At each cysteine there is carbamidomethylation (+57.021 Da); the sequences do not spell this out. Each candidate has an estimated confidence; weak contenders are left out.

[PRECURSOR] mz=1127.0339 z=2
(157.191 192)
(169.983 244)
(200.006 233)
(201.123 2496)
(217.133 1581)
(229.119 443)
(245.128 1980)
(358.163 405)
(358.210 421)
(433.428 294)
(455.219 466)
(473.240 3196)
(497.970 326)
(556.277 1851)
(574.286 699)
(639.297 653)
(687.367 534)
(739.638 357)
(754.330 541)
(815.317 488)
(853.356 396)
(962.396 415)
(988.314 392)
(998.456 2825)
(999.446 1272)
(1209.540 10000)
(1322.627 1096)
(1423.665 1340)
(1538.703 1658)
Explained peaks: 1209.540 [y10], 473.240 [int(PFLD)], 998.456 [y8], 201.123 [a2], 245.128 [int(PF)], 1538.703 [y13], 217.133 [int(PF-CO)], 1423.665 [y12], 999.446 [y8 isotope], 1322.627 [y11], 574.286 [int(PFLDT)], 639.297 [y5], 754.330 [y6], 687.367 [int(PFLDTI)], 455.219 [b4], 229.119 [b2], 358.210 [int(PFL)], 358.163 [b3]
Proposed peptide: DIEPFLDTIPNPFDEDFTK
Confidence: 0.99
Other possibilities: n/a
Share of listed intensity explained: 86%
Bond coverage: 10 of 18
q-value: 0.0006

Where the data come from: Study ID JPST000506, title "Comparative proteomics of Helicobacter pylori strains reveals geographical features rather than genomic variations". Protease for the digest: trypsin.